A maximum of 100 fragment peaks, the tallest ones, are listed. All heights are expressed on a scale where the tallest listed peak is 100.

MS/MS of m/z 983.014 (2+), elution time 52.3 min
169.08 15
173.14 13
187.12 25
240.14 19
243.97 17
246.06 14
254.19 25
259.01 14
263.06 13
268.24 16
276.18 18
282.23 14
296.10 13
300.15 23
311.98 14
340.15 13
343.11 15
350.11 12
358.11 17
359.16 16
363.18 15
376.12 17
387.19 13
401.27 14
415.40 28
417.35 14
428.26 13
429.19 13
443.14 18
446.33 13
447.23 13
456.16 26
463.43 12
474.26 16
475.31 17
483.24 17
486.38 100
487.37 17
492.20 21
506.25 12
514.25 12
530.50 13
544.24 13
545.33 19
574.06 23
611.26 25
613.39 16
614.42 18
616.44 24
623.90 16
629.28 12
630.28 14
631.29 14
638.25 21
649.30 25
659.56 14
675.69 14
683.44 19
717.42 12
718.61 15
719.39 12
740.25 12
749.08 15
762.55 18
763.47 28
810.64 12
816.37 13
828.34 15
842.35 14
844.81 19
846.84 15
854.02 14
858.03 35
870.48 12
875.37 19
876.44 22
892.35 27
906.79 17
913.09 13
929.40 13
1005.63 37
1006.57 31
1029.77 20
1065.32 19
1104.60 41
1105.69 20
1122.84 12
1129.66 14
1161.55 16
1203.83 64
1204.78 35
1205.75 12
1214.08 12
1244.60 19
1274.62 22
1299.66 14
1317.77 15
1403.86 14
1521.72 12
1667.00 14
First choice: EGLFDSIVVIENYPLEK
How sure: very high
Calculated monoisotopic mass: 1964.0143 Da; Share of listed intensity explained: 30%; Backbone bonds with an ion: 11 of 16; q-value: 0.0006; From protein: AMP-dependent synthetase and ligase (Ccel_0974, B8I976); Measured neutral mass: 1964.013 Da; Stretches of unproven order: E1-G2, S6-I7, N12-Y13, P14-L15, E16-K17
Assigned peaks: 486.38 y4, 1203.83 y10, 1104.60 y9, 1005.63 y8, 1204.78 y10+i, 763.47 y6, 892.35 y7, 649.30 b6 or y5, 187.12 b2, 300.15 b3, 1105.69 y9+i, 276.18 y2, 487.37 y4+i, 169.08 b2-H2O, 1299.66 b12-NH3, 282.23 b3-H2O, 1403.86 y12, 429.19 b4-H2O, 544.24 b5-H2O, 447.23 b4

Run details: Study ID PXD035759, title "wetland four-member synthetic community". Digestion of the proteins employed trypsin. Acquired on LTQ Orbitrap Elite with HCD. Expect fragment mass errors of up to 0.5 m/z.